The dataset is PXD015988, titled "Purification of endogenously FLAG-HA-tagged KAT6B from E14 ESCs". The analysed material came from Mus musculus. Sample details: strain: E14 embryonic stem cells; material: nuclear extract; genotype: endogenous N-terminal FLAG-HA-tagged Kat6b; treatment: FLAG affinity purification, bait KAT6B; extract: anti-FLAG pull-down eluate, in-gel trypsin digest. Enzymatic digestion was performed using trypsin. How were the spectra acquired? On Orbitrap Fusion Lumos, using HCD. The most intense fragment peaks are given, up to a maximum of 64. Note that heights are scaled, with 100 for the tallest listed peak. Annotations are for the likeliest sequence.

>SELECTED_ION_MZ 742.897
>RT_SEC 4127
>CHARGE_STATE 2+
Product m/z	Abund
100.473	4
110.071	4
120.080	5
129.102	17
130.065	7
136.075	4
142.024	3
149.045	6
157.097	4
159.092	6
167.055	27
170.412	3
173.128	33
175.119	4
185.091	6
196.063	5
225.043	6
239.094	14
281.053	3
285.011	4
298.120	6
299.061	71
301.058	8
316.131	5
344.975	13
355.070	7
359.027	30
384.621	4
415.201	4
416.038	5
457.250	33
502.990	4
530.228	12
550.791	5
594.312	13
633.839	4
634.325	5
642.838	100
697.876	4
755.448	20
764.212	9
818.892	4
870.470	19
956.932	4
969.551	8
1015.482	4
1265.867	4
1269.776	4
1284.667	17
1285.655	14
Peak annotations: y1 = 175.119, y4 = 457.250, y7 = 755.448, y8 = 870.470, y9 = 969.551, y10(2+) = 550.791, y11(2+) = 594.312, y12 = 1284.667, y12(2+) = 642.838, y12-H2O(2+) = 633.839, y12-NH3(2+) = 634.325, a2 = 173.128, int(PS-CO) = 157.097, int(PS) = 185.091, int(PSM-H2O) = 298.120, int(PSM) = 316.131, int(PSMV) = 415.201, int(PSMVD) = 530.228
Best candidate: SIPSMVDGLKPGQR (99%)
Chemical formula: C63H109N19O20S | Protein: DNA topoisomerase 2-alpha (Top2a, Q01320) | Residues: 713-726 | Order not shown by the fragments: S1-I2, G8-K10, P11-Q13